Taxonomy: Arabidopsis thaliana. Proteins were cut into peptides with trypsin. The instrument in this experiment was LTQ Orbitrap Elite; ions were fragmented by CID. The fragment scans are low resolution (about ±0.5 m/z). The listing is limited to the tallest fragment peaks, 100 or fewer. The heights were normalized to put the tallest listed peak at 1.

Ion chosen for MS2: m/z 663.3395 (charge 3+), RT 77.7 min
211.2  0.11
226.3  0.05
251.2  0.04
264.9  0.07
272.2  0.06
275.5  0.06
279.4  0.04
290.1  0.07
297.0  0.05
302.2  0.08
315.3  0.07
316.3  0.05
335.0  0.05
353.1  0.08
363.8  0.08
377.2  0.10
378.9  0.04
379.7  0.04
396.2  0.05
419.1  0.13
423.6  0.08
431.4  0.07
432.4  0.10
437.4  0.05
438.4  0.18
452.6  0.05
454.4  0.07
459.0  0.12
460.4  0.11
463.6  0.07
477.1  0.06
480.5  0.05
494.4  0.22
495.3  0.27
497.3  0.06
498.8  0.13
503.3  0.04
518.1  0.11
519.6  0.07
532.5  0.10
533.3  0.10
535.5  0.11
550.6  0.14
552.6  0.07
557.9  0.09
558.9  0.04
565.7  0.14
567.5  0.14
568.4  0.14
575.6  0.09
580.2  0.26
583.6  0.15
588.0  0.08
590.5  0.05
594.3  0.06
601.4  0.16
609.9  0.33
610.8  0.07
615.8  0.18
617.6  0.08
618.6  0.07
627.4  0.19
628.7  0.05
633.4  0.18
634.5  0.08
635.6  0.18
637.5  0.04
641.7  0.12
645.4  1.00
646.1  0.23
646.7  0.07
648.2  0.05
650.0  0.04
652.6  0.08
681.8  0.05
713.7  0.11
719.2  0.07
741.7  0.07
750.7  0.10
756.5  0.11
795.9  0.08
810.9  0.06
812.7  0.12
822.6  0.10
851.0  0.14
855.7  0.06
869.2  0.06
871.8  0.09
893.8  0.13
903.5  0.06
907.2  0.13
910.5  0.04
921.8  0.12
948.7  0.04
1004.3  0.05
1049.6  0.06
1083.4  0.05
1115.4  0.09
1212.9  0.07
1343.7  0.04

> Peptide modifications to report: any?
Yes, the peptide is modified: oxidation on M11.

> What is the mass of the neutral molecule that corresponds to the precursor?
Mass (neutral) 1986.997 Da, computed as (m/z − 1.00728) × 3.

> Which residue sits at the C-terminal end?
Residue: lysine (K).

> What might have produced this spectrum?
SDVYSFGVVLM[Oxidation]ELLSGQK
ID confidence: 0.99

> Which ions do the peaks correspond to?
302.2 (b3) | 419.1 (y4) | 518.1 (y9(2+)) | 532.5 (y5) | 567.5 (y10(2+)) | 627.4 (y6-18) | 645.4 (y6) | 756.5 (b7 or y7-18) | 893.8 (y16(2+)) | 921.8 (b17(2+)) | 1343.7 (b12)